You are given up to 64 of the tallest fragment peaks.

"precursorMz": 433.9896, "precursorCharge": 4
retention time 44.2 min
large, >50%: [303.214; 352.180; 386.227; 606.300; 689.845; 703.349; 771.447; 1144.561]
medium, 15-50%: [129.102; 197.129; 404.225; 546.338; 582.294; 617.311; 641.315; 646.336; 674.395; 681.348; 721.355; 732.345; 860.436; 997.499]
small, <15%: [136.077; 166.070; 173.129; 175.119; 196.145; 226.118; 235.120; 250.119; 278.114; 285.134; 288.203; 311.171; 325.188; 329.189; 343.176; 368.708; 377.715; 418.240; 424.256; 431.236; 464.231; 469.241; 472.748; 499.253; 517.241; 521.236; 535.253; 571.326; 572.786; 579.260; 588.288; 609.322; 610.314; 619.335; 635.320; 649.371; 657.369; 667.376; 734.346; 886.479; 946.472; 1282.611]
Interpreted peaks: {"y1": 175.119, "y3": 431.236, "y4": 617.311, "y5": 732.345, "y6": 860.436, "y7": 997.499, "y7++": 499.253, "y8": 1144.561, "y8++": 572.786, "y9++": 641.315, "y10++": 689.845, "b5+++": 197.129}
Possible identities:
1. ILKPHFHKDWQQR 99%
Formula: C81H121N25O18; Calculated monoisotopic mass: 1731.9321 Da; Intensity explained: 27%; Bond coverage: 9 of 12; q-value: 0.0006; Organism: Mus musculus

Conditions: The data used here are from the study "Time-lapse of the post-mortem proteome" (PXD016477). The sample derives from Mus musculus. The sample: strain: CBB6F1; material: mandible (dentary); genotype: wild type; treatment: post-mortem at 21 °C; time: 24 h post-mortem. Cleaved with trypsin. Analysis was carried out on Q Exactive.